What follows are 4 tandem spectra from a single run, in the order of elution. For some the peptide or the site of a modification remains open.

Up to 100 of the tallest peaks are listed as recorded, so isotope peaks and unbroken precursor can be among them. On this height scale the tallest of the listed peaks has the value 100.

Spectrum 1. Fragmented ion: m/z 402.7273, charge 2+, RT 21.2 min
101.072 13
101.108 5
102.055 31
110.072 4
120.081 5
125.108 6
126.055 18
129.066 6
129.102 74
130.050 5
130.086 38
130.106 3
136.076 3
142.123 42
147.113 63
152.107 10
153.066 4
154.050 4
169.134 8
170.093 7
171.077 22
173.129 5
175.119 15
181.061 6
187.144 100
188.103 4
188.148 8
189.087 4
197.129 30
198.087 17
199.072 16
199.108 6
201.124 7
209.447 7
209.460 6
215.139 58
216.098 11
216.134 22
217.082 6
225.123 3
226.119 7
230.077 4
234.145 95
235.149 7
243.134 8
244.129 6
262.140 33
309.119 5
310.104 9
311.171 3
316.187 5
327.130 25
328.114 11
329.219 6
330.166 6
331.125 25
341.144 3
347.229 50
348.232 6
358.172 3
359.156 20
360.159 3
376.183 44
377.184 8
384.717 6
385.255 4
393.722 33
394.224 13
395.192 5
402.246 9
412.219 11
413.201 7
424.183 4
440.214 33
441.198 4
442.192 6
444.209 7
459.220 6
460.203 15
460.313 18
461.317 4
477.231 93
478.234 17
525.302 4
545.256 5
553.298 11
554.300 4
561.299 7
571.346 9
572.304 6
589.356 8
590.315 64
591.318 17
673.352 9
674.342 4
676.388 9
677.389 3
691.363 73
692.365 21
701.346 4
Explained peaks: [(101.072, "a1"), (101.108, "imm K"), (102.055, "imm E"), (129.102, "y1-H2O"), (130.086, "y1-NH3"), (130.106, "y1-H2O isotope"), (147.113, "y1"), (188.103, "a2"), (198.087, "b2-H2O"), (199.072, "b2-NH3"), (216.098, "b2"), (216.134, "y2-H2O"), (234.145, "y2"), (235.149, "y2 isotope"), (327.130, "b3-H2O"), (328.114, "b3-NH3"), (329.219, "y3-H2O"), (330.166, "int(SEI)"), (347.229, "y3"), (348.232, "y3 isotope"), (393.722, "p-H2O 2+"), (394.224, "p-H2O 2+ isotope"), (440.214, "b4-H2O"), (441.198, "b4-NH3"), (460.313, "y4"), (461.317, "y4 isotope"), (553.298, "b5-H2O"), (554.300, "b5-H2O isotope"), (571.346, "y5-H2O"), (589.356, "y5"), (676.388, "y6"), (677.389, "y6 isotope")]
Interpretation: QSEILSK (prob. 99%)
Calculated mass: 803.4389 Da

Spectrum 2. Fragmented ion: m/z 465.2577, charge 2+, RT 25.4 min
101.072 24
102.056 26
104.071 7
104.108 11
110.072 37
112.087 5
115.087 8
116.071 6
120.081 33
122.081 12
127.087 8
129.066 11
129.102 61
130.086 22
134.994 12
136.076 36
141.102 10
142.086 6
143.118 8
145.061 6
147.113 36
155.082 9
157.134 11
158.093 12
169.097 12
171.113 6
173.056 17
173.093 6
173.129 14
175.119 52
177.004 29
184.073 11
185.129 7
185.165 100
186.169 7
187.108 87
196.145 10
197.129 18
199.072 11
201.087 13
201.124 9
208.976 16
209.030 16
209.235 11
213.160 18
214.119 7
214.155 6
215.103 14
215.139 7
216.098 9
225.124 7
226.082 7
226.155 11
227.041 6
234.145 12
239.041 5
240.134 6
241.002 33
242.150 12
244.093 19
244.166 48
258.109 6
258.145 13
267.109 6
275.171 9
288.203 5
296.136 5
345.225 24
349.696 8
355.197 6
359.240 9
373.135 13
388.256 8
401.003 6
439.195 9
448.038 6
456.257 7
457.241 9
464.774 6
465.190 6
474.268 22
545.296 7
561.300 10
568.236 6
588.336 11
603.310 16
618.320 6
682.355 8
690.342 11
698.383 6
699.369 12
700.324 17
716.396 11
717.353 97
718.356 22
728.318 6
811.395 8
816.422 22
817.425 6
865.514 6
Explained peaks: [(102.056, "imm E"), (112.087, "imm R-NH3"), (158.093, "y1-NH3"), (175.119, "y1"), (185.165, "a2"), (186.169, "a2 isotope"), (213.160, "b2"), (288.203, "y2"), (345.225, "y3"), (373.135, "int(NEE)"), (456.257, "y4-H2O"), (457.241, "y4-NH3"), (474.268, "y4"), (603.310, "y5"), (700.324, "y6-NH3"), (717.353, "y6"), (718.356, "y6 isotope"), (816.422, "y7"), (817.425, "y7 isotope")]
Interpretation: LVNEEGLR (prob. 99%)
Calculated mass: 928.4978 Da

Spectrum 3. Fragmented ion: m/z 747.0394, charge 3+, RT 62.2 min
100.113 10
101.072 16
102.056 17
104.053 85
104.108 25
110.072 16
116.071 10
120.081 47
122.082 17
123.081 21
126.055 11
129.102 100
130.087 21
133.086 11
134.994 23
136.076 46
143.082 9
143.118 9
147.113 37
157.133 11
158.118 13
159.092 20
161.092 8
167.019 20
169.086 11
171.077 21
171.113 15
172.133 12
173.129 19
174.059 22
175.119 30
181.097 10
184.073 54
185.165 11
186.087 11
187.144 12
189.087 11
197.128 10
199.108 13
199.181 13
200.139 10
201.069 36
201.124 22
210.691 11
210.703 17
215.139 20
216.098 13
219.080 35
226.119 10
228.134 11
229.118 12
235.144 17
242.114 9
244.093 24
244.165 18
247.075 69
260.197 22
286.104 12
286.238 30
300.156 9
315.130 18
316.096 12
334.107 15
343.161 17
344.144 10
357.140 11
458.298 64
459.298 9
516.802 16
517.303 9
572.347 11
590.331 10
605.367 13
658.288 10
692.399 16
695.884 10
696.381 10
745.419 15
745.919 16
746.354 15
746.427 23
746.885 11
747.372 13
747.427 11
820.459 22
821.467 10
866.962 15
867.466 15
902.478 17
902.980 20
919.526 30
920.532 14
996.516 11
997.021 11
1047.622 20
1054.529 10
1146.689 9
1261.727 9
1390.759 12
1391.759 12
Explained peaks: none
Interpretation: unassigned

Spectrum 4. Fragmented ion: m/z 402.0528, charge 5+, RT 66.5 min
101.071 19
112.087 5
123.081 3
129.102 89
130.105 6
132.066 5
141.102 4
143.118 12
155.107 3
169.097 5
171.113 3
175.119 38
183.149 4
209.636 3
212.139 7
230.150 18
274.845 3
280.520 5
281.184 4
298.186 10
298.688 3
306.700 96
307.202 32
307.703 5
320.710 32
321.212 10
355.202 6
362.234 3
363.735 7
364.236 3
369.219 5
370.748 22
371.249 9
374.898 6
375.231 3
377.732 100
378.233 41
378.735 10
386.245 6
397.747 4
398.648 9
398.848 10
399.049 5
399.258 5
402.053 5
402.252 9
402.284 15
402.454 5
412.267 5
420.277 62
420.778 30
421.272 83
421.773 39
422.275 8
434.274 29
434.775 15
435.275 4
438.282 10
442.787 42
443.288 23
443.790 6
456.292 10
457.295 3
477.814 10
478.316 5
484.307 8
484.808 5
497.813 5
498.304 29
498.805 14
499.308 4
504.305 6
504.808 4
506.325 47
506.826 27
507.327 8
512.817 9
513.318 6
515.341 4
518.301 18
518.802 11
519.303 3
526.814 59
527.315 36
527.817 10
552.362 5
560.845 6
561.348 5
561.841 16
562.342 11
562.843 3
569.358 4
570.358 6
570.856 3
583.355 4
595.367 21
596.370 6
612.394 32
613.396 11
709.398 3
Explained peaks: none
Interpretation: no confident match

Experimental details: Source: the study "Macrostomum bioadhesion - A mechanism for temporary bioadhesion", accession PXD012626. The biological material was derived from Macrostomum lignano. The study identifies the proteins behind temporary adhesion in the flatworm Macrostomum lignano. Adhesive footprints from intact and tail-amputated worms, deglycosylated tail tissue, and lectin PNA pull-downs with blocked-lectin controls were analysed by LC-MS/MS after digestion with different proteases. Recorded for this sample: strain: DV1. Cleaved with trypsin. MS instrument: Q Exactive | fragmentation: HCD.